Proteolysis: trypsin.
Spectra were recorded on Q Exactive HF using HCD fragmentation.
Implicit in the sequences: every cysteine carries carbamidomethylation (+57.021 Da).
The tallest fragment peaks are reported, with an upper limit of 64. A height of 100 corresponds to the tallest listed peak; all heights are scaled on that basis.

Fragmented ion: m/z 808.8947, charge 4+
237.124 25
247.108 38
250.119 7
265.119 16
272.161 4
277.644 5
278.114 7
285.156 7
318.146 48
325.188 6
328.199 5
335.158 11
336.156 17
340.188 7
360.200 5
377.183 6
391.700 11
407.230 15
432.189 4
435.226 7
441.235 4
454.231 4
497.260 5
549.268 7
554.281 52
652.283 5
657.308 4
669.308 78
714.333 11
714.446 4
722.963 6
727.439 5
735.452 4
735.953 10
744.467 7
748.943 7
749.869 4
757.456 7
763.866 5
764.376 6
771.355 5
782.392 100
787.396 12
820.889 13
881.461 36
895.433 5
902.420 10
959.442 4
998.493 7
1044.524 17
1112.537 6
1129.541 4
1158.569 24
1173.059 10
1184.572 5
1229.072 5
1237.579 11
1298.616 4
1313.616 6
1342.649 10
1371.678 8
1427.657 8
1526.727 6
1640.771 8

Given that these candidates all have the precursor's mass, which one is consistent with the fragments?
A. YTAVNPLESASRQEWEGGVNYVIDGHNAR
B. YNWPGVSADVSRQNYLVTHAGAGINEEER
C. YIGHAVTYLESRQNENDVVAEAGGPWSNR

YTAVNPLESASRQEWEGGVNYVIDGHNAR, listed as A. Matched b and y ions per candidate: 22 for A, 2 for B and 0 for C.

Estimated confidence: firm
Fragment annotation: a2+ = 237.12 | b2-H2O+ = 247.11 | int NY-CO = 250.12 | b2+ = 265.12 | int TAV = 272.16 | y5++ = 277.64 | int NY = 278.11 | int AVN = 285.16 | b3-H2O+ = 318.15 | int NPL = 325.19 | y6++ = 335.16 | b3+ = 336.16 | int PLE = 340.19 | y3+ = 360.20 | int VNY = 377.18 | y7++ = 391.70 | a4+ = 407.23 | b4+ = 435.23 | y8++ = 441.24 | int NPLE = 454.23 | y4+ = 497.26 | b5+ = 549.27 | y5+ = 554.28 | y6-NH3+ = 652.28 | y6+ = 669.31 | y7-H2O+ = 764.38 | y7+ = 782.39 | y8+ = 881.46 | y24+++ = 895.43 | y9+ = 1044.52 | y20++ = 1129.54 | y10+ = 1158.57 | y21++ = 1173.06 | y22-NH3++ = 1229.07 | y22++ = 1237.58 | y24++ = 1342.65 | y13+ = 1371.68 | y28-NH3++ = 1526.73